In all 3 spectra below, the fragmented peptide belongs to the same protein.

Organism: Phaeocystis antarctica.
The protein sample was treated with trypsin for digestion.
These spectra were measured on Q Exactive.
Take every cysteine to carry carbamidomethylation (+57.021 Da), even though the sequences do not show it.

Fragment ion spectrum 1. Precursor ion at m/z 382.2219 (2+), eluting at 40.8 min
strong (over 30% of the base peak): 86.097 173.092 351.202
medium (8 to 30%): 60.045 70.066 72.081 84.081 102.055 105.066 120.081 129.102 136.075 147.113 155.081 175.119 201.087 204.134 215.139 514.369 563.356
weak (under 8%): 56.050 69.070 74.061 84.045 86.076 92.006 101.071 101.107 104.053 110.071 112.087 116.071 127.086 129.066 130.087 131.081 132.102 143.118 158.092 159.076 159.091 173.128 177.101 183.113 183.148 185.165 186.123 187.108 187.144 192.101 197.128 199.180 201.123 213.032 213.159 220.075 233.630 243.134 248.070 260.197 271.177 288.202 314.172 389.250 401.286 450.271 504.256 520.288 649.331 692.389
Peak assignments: 147.113 is y1 +K, 204.134 is y2 +G, 351.202 is y3 +F, 450.271 is y4 +V, 563.356 is y5 +L, 201.087 is b2 +AE, 314.172 is b3 +L, 129.102 is y1-18, 130.087 is y1-17, 186.123 is y2-18, 187.108 is y2-17, 173.092 is a2, 185.165 is int(LV-28), 213.159 is int(LV), 215.139 is int(EL-28), 243.134 is int(EL), 72.081 is immonium V, 84.045 is immonium E-18, 84.081 is immonium K-17, 86.097 is immonium L/I, 101.107 is immonium K, 102.055 is immonium E, 120.081 is immonium F
Top candidate: AELVFGK 99%

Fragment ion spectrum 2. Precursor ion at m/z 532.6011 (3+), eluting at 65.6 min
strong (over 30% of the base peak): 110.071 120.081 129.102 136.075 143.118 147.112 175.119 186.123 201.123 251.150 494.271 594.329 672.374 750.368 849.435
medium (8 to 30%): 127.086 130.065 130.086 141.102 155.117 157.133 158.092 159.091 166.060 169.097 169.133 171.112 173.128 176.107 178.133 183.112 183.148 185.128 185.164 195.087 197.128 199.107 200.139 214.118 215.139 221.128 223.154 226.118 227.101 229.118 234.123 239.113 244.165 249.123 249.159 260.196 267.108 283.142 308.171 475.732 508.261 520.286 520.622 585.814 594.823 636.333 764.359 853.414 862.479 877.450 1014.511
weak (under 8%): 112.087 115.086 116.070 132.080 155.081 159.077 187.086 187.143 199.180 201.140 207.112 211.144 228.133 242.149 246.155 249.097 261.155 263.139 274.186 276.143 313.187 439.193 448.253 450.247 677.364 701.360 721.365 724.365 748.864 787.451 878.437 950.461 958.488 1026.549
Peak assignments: 147.112 is y1 +K, 261.155 is y2 +N, 764.359 is y6, 877.450 is y7 +L, 1014.511 is y8 +H, 748.864 is y12^2, 171.112 is b2 +VA, 129.102 is y1-18, 130.086 is y1-17, 143.118 is a2, 110.071 is immonium H, 120.081 is immonium F, 136.075 is immonium Y
Top candidate: VAYFTHLTECLNK 99%

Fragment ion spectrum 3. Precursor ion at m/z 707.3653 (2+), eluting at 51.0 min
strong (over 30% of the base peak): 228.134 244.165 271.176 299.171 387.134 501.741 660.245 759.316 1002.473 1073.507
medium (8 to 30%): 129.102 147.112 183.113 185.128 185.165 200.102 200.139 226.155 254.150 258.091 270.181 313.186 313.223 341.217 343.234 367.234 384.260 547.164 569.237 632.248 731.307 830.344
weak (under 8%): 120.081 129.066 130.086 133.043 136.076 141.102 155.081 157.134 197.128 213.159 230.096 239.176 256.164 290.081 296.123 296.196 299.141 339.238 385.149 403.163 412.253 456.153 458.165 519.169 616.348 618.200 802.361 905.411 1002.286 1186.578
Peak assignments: 147.112 is y1 +K, 244.165 is y2 +P, 343.234 is y3 +V, 616.348 is y5 +CI, 1002.473 is y8 +PCE, 501.741 is y8^2, 1073.507 is y9 +A, 129.066 is b2 +AG, 228.134 is b3 +V, 341.217 is b4 +I, 412.253 is b5 +A, 129.102 is y1-18, 130.086 is y1-17, 226.155 is y2-18, 200.139 is a3, 313.223 is a4, 384.260 is a5, 157.134 is int(IA-28), 185.128 is int(IA), 185.165 is int(VI-28), 197.128 is int(VP), 213.159 is int(VI), 230.096 is int(PC-28), 258.091 is int(PC), 270.181 is int(GVI), 290.081 is int(CE), 387.134 is int(PCE), 403.163 is int(ECI), 547.164 is int(PCEC), 660.245 is int(PCECI), 759.316 is int(PCECIV), 133.043 is immonium C(cam)
Top candidate: AGVIAPCECIVPK 99%

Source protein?
60S acidic ribosomal protein P0 (PANT1444_LOCUS3952, A0A7S0E6J0).

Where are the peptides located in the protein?
VAYFTHLTECLNK (8-20), AELVFGK (48-54), AGVIAPCECIVPK (112-124).

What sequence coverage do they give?
33 of the 298 residues, or 11%.